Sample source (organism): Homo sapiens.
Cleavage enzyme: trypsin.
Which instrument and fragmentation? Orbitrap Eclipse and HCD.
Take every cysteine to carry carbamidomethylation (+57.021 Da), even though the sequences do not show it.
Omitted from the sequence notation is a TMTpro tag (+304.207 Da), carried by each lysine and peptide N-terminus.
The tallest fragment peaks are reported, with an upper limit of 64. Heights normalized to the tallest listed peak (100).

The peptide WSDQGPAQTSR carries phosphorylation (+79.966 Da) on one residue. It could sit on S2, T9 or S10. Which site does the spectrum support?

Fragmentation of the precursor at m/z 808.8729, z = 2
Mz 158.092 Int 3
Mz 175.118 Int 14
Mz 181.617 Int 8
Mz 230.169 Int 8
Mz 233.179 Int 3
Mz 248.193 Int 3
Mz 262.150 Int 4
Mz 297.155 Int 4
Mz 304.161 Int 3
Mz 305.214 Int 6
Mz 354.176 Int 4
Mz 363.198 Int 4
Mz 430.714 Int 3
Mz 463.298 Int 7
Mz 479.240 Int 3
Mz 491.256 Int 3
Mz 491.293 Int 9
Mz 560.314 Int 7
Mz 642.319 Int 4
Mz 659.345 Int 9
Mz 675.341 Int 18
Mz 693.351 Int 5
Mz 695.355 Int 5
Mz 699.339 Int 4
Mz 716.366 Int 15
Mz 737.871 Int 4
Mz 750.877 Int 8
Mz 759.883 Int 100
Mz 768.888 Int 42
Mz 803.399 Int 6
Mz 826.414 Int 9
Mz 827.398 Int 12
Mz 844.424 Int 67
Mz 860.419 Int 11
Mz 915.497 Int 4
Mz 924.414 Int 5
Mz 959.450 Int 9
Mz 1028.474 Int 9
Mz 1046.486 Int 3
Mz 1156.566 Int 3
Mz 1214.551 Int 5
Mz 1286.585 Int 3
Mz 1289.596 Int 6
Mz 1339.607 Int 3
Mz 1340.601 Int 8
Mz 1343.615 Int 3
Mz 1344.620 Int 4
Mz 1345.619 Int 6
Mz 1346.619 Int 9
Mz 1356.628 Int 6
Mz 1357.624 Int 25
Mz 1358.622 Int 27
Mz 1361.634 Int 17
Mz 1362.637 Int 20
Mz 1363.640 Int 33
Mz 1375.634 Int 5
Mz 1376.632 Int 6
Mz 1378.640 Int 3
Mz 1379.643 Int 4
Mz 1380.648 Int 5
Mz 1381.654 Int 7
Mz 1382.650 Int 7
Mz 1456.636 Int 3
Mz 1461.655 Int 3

Modification at S2 explains y6+ at 659.345, y7+ at 716.366 and y8+ at 844.424; modification at T9 does not. S2 accounts for y6+ at 659.345, y7+ at 716.366 and y8+ at 844.424, which S10 cannot do. S2 is the modified position, so the peptide reads WS[+79.9663]DQGPAQTSR.

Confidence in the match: 99%
Peak labels: 759.88 precursor-H3PO4++; 844.42 y8+; 675.34 b3-H3PO4+; 716.37 y7+; 175.12 y1+; 827.40 y8-NH3+; 860.42 b5-H3PO4+; 659.35 y6+; 1028.47 y10-H3PO4+; 959.45 y9+; 491.29 b1+; 826.41 y8-H2O+; 463.30 a1+; 560.31 b2-H3PO4+; 305.21 cleaved tag; 803.40 b4-H3PO4+; 297.16 int. PAQ; 699.34 y7-NH3+; 262.15 y2+; 363.20 y3+; 642.32 y6-NH3+; 354.18 int. QGPA; 158.09 y1-NH3+; 491.26 y4+; 1156.57 b8-H3PO4+